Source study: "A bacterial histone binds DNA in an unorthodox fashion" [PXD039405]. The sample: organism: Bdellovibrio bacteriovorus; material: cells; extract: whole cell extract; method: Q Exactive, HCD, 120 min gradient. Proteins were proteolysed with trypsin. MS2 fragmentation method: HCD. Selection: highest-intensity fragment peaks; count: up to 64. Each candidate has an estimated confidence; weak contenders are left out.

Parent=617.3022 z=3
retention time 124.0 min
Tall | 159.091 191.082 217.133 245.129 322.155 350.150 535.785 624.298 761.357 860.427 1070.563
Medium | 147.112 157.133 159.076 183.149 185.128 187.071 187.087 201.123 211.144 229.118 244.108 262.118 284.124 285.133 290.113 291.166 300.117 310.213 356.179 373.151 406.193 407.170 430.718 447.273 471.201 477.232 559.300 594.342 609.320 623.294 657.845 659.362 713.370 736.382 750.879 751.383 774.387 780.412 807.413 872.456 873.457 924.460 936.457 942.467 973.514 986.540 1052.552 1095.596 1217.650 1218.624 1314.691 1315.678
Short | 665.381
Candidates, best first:
1) YWGEPFPIVHFADGSK (confidence 0.99)
PTMs: none; Formula: C90H120N20O23; Calculated monoisotopic mass: 1848.8835 Da; Mass error: +0.7 ppm; Matched intensity: 70%; Backbone bonds with an ion: 13 of 15; Protein's organism: Bdellovibrio bacteriovorus; Precursor neutral mass: 1848.885 Da; Residues whose order the peaks leave open: Y1-W2, G14-S15
Fragment matches: 147.112 (y1), 159.076 (internal GE-CO), 159.091 (Imm-W), 183.149 (internal PI-CO), 187.071 (internal GE), 211.144 (internal PI), 217.133 (internal PF-CO), 244.108 (internal WG), 245.129 (internal PF), 284.124 (internal GEP), 285.133 (internal HF), 291.166 (y3), 310.213 (internal PIV), 322.155 (a2), 350.150 (b2), 373.151 (internal WGE), 406.193 (y4), 407.170 (b3), 430.718 (y8^2), 447.273 (internal PIVH), 471.201 (internal HFAD), 477.232 (y5), 535.785 (y10^2), 594.342 (internal PIVHF), 609.320 (y11^2), 624.298 (y6), 657.845 (y12^2), 665.381 (internal PIVHFA), 750.879 (y14^2), 751.383 (y14^2 13C), 761.357 (y7), 860.427 (y8), 973.514 (y9), 1052.552 (y10-H2O), 1070.563 (y10), 1314.691 (y12)